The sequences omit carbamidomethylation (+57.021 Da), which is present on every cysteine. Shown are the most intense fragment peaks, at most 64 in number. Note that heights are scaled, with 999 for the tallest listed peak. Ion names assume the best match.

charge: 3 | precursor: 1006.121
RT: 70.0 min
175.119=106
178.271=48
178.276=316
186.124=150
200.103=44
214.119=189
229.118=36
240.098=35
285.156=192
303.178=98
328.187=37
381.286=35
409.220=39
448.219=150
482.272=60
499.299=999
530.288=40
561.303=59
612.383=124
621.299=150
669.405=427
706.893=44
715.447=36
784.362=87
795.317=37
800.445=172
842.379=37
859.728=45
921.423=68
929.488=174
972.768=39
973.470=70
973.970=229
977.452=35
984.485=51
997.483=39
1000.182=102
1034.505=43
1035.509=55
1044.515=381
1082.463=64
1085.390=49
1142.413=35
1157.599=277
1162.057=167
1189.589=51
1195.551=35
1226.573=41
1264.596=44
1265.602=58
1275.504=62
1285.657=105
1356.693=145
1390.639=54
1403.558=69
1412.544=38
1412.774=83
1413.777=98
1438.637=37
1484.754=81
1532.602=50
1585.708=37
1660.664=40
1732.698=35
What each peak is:
y1+: 175.119
a2+: 186.124
internal-AQ: 200.103
b2+: 214.119
internal-LD: 229.118
b3+: 285.156
y2+: 303.178
b4+: 448.219
y4-NH3+: 482.272
y4+: 499.299
b5+: 561.303
y5+: 612.383
y6+: 669.405
y7+: 800.445
y8+: 929.488
y9+: 1044.515
y10+: 1157.599
b11+: 1275.504
y11+: 1285.657
y12+: 1356.693
b12+: 1403.558
y14+: 1484.754
b13+: 1532.602
b15+: 1660.664
Leading candidate: NVAYID(-h2o)DEDEEQEGAAQLDEMGLPVQR, 0.20; or NVAYIDD(-h2o)EDEEQEGAAQLDEMGLPVQR, 0.20; or NVAYIDDED(-h2o)EEQEGAAQLDEMGLPVQR, 0.20; or NVAYIDDE(-h2o)DEEQEGAAQLDEMGLPVQR, 0.10
Precursor neutral mass: 3015.341 Da

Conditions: The biological material was derived from Saccharomyces cerevisiae. Sample conditions: run type: fraction series; material: purified MCM2-7 double hexamer-Sld3/Sld7 protein complex; treatment: BS3 crosslinking; dose: 5 mM BS3; extract: tryptic peptides, size exclusion enriched crosslinked peptides; fraction: SEC fraction 8. Digestion: trypsin. The data come from Orbitrap Fusion Lumos.